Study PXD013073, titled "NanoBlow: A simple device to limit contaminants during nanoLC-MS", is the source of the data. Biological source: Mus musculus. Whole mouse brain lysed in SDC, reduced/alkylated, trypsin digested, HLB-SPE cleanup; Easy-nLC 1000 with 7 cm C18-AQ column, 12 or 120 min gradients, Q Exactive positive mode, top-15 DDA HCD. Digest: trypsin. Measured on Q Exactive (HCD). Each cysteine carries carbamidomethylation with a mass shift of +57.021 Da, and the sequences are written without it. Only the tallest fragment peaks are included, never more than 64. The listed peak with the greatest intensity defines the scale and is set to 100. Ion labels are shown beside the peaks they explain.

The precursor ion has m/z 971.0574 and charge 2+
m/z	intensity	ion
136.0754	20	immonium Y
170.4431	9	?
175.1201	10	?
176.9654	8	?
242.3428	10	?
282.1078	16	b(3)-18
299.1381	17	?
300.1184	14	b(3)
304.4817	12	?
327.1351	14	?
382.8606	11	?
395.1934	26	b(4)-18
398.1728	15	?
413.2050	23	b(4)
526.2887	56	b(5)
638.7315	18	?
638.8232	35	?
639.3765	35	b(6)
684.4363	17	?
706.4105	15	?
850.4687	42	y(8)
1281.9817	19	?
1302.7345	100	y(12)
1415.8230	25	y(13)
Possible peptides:
#1 DPSILIPELIPGVSYTVK (0.90)
Formula: C91H149N19O27 | Calculated monoisotopic mass: 1940.0870 Da | Precursor mass error: +6.8 ppm | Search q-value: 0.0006 | Protein: Receptor-type tyrosine-protein phosphatase eta (Ptprj, Q64455) | Organism: Mus musculus | Observed mass: 1940.100 Da | Order not fixed by the main ion series: D1-S3, P7-I10, P11-K18